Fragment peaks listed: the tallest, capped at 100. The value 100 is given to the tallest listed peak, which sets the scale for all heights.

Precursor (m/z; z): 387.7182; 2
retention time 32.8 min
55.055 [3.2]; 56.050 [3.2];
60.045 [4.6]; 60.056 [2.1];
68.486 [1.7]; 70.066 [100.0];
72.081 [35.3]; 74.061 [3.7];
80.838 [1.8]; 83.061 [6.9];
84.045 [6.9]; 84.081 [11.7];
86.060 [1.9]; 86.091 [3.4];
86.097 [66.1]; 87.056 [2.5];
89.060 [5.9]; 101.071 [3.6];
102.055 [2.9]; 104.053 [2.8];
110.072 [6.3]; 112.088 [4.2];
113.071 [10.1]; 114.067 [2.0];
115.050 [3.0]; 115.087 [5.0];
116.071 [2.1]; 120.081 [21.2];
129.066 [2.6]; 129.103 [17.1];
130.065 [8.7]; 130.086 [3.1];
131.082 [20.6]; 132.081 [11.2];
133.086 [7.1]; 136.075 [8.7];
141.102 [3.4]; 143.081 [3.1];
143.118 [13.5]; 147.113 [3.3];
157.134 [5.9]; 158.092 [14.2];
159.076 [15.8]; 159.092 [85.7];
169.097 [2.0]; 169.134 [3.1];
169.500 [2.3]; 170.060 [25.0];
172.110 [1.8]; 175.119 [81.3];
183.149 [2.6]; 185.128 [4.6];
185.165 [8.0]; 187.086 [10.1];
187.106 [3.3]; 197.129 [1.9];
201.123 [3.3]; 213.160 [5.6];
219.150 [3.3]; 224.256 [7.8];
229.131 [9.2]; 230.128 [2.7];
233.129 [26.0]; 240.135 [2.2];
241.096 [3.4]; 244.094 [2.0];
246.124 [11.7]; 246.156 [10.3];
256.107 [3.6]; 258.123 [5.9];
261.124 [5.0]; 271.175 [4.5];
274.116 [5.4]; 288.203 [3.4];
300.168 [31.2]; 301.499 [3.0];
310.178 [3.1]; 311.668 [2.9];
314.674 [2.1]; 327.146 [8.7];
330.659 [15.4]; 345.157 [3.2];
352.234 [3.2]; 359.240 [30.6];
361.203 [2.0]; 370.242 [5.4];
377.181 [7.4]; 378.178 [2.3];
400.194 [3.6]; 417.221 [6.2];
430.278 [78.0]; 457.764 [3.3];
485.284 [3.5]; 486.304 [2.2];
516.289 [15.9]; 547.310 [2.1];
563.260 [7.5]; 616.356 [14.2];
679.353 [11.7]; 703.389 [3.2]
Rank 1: ASWAIAR - 0.99
Molecular formula: C35H55N11O9
Calculated monoisotopic mass: 773.4184 Da
Intensity explained: 48%
Backbone bonds with an ion: 6 of 6
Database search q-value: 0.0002
Protein match: 4-hydroxy-tetrahydrodipicolinate synthase (dapA, A0ABY6ICP1)
Residues: 179-185
Taxon: Streptomyces peucetius
Neutral mass: 773.422 Da
Stretches of unproven order: none
Fragment annotation:
m/z 159.09: imm. W
m/z 175.12: y1
m/z 430.28: y4
m/z 86.10: imm. L/I
m/z 300.17: y5-NH3++
m/z 359.24: y3
m/z 131.08: a2
m/z 159.08: b2
m/z 158.09: y1-NH3
m/z 616.36: y5
m/z 246.12: SW-CO internal
m/z 246.16: y2
m/z 229.13: y2-NH3
m/z 327.15: b3-H2O
m/z 157.13: AI-CO internal
m/z 258.12: WA internal
m/z 274.12: SW internal
m/z 185.13: AI internal
m/z 60.05: imm. S
m/z 112.09: imm. R-NH3
m/z 256.11: SW-H2O internal
m/z 345.16: b3
m/z 703.39: y6
m/z 230.13: WA-CO internal

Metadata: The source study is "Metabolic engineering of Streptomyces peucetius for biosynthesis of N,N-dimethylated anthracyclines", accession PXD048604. Sample organism: Streptomyces peucetius subsp. caesius. Cleavage enzyme: trypsin. Instrument: Q Exactive HF, HCD.